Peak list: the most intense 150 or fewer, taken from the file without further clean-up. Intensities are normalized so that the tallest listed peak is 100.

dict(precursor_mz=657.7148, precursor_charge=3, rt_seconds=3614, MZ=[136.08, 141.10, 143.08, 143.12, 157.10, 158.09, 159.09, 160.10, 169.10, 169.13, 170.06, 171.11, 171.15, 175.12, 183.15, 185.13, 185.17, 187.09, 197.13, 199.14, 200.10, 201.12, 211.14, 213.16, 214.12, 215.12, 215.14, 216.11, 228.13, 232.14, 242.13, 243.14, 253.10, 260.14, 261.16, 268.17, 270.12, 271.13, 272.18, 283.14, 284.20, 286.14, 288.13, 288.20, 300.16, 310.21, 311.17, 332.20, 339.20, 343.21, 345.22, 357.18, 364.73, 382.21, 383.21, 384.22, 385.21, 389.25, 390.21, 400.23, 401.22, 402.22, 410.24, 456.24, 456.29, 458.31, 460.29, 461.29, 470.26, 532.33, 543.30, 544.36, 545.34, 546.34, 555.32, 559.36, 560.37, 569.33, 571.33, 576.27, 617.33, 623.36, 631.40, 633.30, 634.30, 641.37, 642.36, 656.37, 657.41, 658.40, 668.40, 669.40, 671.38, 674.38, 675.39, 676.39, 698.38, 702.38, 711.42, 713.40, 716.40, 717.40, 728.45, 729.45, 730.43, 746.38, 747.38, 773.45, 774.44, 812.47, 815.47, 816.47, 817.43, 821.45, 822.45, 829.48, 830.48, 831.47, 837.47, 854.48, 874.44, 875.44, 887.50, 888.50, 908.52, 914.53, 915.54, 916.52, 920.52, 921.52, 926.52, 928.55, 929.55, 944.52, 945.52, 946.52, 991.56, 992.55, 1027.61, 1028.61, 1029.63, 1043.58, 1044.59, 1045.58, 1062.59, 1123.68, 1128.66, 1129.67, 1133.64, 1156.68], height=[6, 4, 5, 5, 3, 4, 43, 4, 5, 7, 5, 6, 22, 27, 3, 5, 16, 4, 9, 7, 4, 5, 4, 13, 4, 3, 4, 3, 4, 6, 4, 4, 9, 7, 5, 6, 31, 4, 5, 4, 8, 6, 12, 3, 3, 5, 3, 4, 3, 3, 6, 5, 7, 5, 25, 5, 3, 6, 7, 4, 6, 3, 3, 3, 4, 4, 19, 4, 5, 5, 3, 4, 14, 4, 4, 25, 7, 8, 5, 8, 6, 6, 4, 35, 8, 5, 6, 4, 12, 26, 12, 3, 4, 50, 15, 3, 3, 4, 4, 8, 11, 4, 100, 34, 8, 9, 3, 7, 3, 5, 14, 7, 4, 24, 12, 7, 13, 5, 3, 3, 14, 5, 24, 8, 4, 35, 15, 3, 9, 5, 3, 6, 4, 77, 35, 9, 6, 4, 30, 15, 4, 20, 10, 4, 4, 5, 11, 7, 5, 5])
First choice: VVGDLALFLVGGGVDVATLR
Assignment confidence: almost certain, 99%
Modified residues: none; Molecular formula: C90H151N23O26; Bonds covered: 15 of 19; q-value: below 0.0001; From protein: Pyruvate carboxylase (FRAAL0680, Q0RSV0); Position in protein: 916-935; Neutral mass: 1970.123 Da; Residues the ladder does not order: G3-A6
Identified fragments: y10 (944.52), y6 (674.38), y10 isotope (945.52), b10 (1027.61), y1 (175.12), y5 (559.36), y9 (887.50), a2 (171.15), y11 (1043.58), y4 (460.29), y6 isotope (675.39), b10 isotope (1028.61), b8 (815.47), y8 (830.48), b7 (668.40), y11 isotope (1044.59), y10 2nd isotope (946.52), y9 isotope (888.50), b2 (199.14), b8 isotope (816.47), y5 isotope (560.37), y7 (773.45), y3 (389.25), int GDL (286.14), b9 (928.55), int GDLA (357.18), y8-H2O (812.47), y8 isotope (831.47), b6 (555.32), y4 isotope (461.29), int ALF (332.20), y1-NH3 (158.09), int VGG (214.12), y10-H2O (926.52), y2 (288.20), y6 2nd isotope (676.39), b7 isotope (669.40), int VGDL (385.21)

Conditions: This sample is of Frankia alni ACN14a origin. Digestion of the proteins employed trypsin. For these measurements the instrument was Q Exactive.